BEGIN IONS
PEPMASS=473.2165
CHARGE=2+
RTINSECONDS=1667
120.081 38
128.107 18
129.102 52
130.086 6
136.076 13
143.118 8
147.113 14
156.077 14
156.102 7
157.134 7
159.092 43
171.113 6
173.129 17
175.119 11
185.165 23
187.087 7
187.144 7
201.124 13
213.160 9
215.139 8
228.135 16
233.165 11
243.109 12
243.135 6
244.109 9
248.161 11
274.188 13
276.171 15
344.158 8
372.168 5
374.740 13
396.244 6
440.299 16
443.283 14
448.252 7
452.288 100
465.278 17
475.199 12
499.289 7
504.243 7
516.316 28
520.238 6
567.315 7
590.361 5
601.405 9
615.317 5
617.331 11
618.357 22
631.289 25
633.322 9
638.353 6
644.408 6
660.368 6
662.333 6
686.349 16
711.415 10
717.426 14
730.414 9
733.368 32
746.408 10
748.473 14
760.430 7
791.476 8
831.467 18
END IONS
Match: AGWGVMTSH (good, 90%)
Modifications: none | Calculated mass: 944.4174 Da | Precursor mass error: +1.1 ppm | Matched intensity: 13% | Bonds covered: 6 of 8 | Neutral mass: 944.418 Da | Specificity: one end was not made by the enzyme | Order not fixed by the main ion series: A1-W3
Peaks accounted for:
159.092 → W immonium
631.289 → y6
156.077 → y1
475.199 → y4
243.109 → y2
344.158 → y3
372.168 → b4

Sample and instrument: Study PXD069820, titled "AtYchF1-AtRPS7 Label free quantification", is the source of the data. This one is from Arabidopsis thaliana. Label-free proteomics of Arabidopsis seedlings overexpressing AtYchF1 or AtRPS7 in their respective knockdown mutant backgrounds. Lines expressing interaction-deficient mutant forms are included to assess the functional significance of the YchF1–RPS7 interaction, with Columbia wild type as a control. Experimental condition: material: whole seedlings; time: 11 days old. The protease here was trypsin. MS/MS on Orbitrap Fusion Lumos, fragmentation by HCD.